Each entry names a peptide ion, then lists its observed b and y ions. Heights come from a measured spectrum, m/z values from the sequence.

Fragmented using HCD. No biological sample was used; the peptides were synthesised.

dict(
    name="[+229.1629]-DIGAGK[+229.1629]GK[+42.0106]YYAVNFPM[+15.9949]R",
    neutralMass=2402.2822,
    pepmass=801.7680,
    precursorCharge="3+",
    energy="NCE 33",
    mass=np.array([175.12,345.20,419.21,458.28,500.81,515.30,529.32,566.28,586.34,614.38,643.36,680.32,695.91,777.44,812.96,850.42,862.49,909.48,919.51,973.51,993.05,1013.49,1030.05,1115.09]),
    height=np.array([42,72,11,27,31,12,18,7,17,71,5,9,73,79,90,9,59,6,100,16,48,9,16,5]),
    annotation=["y1+","b1+","y3+","b2+","b6++","b3+","b7++","y4+","b4+","b8++","b5+","y5+","b9++","b10++","b11++","y7+","b12++","y13++","b13++","y15++","b14++","y8+","y16++","b16++"]
)

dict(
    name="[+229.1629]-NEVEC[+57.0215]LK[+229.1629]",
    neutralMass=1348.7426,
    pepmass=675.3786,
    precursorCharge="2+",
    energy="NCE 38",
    mass=np.array([344.21,376.28,473.26,489.36,572.32,649.39,701.37,778.43,861.40,877.50,974.48,1006.54]),
    height=np.array([54,75,100,26,39,35,35,25,23,15,8,6]),
    annotation=["b1+","y1+","b2+","y2+","b3+","y3+","b4+","y4+","b5+","y5+","b6+","y6+"]
)

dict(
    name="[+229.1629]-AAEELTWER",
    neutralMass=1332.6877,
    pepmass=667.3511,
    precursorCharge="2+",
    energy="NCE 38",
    mass=np.array([175.12,301.21,304.16,372.24,490.24,501.29,591.29,630.33,704.37,743.41,833.42,844.46,962.46,1030.54,1033.49,1159.58]),
    height=np.array([100,28,7,15,4,23,7,62,22,42,17,47,9,9,22,18]),
    annotation=["y1+","b1+","y2+","b2+","y3+","b3+","y4+","b4+","y5+","b5+","y6+","b6+","y7+","b7+","y8+","b8+"]
)

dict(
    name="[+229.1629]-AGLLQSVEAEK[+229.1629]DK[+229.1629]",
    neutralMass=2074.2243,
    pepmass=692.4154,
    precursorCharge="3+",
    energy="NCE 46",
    mass=np.array([301.21,358.23,376.28,424.78,471.31,491.30,524.82,584.40,589.35,712.46,799.49,848.56,850.49,898.56,977.60,1027.60,1048.64,1098.64,1177.68,1227.68,1363.78]),
    height=np.array([33,68,77,5,100,22,6,49,3,33,23,6,3,7,4,14,6,4,5,6,3]),
    annotation=["b1+","b2+","y1+","y3++","b3+","y2+","y5++","b4+","y6++","b5+","b6+","y3+","b12++","b7+","y4+","b8+","y5+","b9+","y6+","b10+","y8+"]
)

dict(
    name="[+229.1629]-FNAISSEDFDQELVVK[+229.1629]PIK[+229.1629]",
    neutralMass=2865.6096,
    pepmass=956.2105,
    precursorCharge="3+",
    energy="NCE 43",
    mass=np.array([376.28,377.24,472.34,489.36,491.28,521.87,562.32,571.41,586.41,627.95,675.40,756.50,762.43,849.47,943.67,978.51,1042.74,1093.54,1141.11,1141.81,1240.60,1254.89,1355.63,1483.69,1612.73]),
    height=np.array([69,31,10,12,57,6,78,4,100,2,53,2,23,8,15,9,7,28,1,4,4,2,15,2,3]),
    annotation=["y1+","b1+","y4++","y2+","b2+","y5++","b3+","y6++","y3+","y7++","b4+","y9++","b5+","b6+","y4+","b7+","y5+","b8+","b16++","y6+","b9+","y7+","b10+","b11+","b12+"]
)

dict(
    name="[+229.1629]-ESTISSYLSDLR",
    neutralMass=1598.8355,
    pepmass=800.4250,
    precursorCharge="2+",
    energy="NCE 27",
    mass=np.array([175.12,288.20,359.21,403.23,446.24,547.29,660.38,747.41,834.44,940.47,997.50,1053.56,1110.59,1241.64,1312.65,1425.73]),
    height=np.array([7,100,9,1,3,4,6,3,3,3,3,1,2,4,26,1]),
    annotation=["y1+","y2+","b1+","y3+","b2+","b3+","b4+","b5+","b6+","y8+","b7+","y9+","b8+","y11+","b10+","b11+"]
)

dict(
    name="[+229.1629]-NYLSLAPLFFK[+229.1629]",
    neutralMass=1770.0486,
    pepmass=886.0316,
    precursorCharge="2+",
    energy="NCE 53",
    mass=np.array([344.21,376.28,507.28,523.34,576.35,620.36,670.41,707.39,820.48,891.51]),
    height=np.array([100,13,47,7,1,22,2,18,2,1]),
    annotation=["b1+","y1+","b2+","y2+","y8++","b3+","y3+","b4+","b5+","b6+"]
)

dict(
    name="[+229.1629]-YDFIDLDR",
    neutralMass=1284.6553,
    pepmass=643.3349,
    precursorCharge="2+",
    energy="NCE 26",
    mass=np.array([175.12,290.15,393.23,403.23,508.26,518.26,631.34,655.33,768.41,778.41,883.44,893.44,996.52,1111.55]),
    height=np.array([73,3,9,87,38,3,3,9,13,37,100,11,10,69]),
    annotation=["y1+","y2+","b1+","y3+","b2+","y4+","y5+","b3+","b4+","y6+","b5+","y7+","b6+","b7+"]
)

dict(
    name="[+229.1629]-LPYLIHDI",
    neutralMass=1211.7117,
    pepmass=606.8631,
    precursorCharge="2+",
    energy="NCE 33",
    mass=np.array([247.13,343.25,384.19,440.31,483.80,497.27,541.32,603.37,610.36,716.45,829.54,870.47]),
    height=np.array([5,38,61,2,26,5,52,28,1,88,100,6]),
    annotation=["y2+","b1+","y3+","b2+","b6++","y4+","b7++","b3+","y5+","b4+","b5+","y7+"]
)

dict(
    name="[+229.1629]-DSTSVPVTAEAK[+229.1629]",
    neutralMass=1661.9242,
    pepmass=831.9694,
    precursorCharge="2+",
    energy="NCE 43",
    mass=np.array([345.20,376.28,432.23,447.31,533.28,576.36,620.31,647.39,719.38,748.44,816.43,847.51,915.50,944.56,1016.55,1043.63,1130.66,1216.63,1318.74]),
    height=np.array([44,41,26,47,42,14,100,15,37,18,4,4,5,35,2,2,1,1,1]),
    annotation=["b1+","y1+","b2+","y2+","b3+","y3+","b4+","y4+","b5+","y5+","b6+","y6+","b7+","y7+","b8+","y8+","y9+","b10+","y11+"]
)

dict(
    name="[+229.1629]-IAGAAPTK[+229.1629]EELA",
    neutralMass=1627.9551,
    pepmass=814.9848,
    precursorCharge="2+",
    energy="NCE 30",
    mass=np.array([343.25,414.29,471.31,542.35,584.88,613.39,649.40,713.92,770.46,1016.58,1087.62,1215.68,1286.72]),
    height=np.array([60,40,20,40,20,60,30,100,80,40,20,20,40]),
    annotation=["b1+","b2+","b3+","b4+","b8++","b5+","b9++","b10++","b11++","y7+","y8+","y10+","y11+"]
)